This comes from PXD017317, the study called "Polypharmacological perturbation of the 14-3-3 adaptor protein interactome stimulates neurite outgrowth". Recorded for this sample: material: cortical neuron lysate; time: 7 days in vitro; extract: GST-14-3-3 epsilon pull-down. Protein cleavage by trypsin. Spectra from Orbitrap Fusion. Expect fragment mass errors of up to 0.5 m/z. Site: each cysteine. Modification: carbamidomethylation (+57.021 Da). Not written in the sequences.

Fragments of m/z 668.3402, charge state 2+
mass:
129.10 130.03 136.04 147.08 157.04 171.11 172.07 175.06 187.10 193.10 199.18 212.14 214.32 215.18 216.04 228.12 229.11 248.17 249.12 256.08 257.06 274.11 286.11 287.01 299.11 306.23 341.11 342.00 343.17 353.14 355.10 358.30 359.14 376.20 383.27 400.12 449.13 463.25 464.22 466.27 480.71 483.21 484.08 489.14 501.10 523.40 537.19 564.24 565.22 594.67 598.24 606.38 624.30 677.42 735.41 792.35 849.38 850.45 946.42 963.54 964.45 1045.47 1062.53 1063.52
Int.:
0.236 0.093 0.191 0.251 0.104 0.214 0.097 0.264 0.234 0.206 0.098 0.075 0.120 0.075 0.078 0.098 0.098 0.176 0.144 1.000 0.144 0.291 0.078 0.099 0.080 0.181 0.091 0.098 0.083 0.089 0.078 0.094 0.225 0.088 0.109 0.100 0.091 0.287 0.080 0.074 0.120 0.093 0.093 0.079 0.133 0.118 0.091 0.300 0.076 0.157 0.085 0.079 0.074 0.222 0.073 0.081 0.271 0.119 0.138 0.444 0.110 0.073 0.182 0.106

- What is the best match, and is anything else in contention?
  SSVVNGDLTSQTK
Confidence: firm

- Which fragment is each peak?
  129.10 (y1-H2O); 147.08 (y1 or a2); 157.04 (b2-H2O); 175.06 (b2); 248.17 (y2); 256.08 (b3-H2O); 274.11 (b3); 355.10 (b4-H2O); 359.14 (y3-NH3); 376.20 (y3); 463.25 (y4); 464.22 (y4 M+1); 564.24 (y5); 565.22 (y5 M+1); 677.42 (y6); 792.35 (y7); 849.38 (y8); 850.45 (y8 M+1); 946.42 (y9-NH3); 963.54 (y9); 964.45 (y9 M+1); 1045.47 (y10-NH3); 1062.53 (y10); 1063.52 (y10 M+1)

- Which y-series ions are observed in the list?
  y2, y3, y4, y5, y6, y7, y8, y9 and y10.

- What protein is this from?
  Spire-type actin nucleation factor 1 (Spire1, A0A0G2JZR0), residues 408 to 420 (other genes whose proteins hold it: 1).